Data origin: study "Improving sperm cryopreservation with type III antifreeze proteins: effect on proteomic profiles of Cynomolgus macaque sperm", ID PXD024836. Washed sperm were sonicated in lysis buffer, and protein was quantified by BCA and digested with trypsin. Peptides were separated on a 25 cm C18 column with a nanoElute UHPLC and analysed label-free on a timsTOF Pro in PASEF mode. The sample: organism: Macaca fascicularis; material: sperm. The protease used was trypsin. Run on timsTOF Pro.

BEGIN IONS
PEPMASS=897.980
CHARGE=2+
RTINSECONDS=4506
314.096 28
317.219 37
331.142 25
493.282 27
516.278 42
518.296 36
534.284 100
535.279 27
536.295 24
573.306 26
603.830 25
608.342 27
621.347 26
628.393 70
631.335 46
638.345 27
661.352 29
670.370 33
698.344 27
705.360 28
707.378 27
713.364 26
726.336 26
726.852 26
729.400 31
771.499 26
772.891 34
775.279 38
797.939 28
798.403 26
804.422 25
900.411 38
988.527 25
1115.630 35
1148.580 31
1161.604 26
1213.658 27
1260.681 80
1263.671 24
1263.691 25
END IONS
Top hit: unidentified